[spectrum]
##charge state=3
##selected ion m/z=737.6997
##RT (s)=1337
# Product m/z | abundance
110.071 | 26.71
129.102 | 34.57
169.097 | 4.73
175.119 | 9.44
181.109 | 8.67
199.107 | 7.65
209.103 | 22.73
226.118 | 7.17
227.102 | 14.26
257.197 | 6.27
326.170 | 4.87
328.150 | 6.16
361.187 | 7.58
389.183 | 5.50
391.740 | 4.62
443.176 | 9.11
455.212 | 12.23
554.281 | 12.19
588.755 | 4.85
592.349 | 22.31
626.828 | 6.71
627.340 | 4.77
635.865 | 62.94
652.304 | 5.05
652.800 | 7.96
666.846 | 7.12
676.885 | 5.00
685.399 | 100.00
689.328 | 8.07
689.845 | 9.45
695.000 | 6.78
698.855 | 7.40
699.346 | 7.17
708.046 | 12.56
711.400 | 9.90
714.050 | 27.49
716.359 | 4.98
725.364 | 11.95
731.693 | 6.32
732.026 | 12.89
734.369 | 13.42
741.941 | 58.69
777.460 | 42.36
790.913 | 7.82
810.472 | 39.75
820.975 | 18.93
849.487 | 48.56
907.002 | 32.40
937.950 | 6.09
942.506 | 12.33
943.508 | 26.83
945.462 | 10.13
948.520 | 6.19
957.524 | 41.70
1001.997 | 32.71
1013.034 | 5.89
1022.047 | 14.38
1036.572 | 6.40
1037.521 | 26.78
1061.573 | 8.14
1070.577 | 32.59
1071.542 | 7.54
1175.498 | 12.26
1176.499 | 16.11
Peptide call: HALAEEERDLLERQNMEK
Conf.: low, 60%
Other contenders: -
Explained peaks: {"716.359": "y11++", "945.462": "y15++", "1001.997": "y16++", "1037.521": "y17++", "209.103": "b2", "129.102": "y1-H2O", "389.183": "y3-H2O", "181.109": "a2", "731.693": "precursor-H2O+++", "732.026": "precursor-NH3+++", "110.071": "Imm-H"}

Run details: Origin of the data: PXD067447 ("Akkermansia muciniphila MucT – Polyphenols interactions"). Sampled organism(s): Akkermansia muciniphila ATCC BAA-835. Recorded for this sample: strain: MucT (ATCC BAA-835); material: cells; medium: basal medium; treatment: vehicle control; time: 21 h. The protease used was trypsin. Tandem mass spectra were obtained on Orbitrap Exploris 480 by means of HCD fragmentation.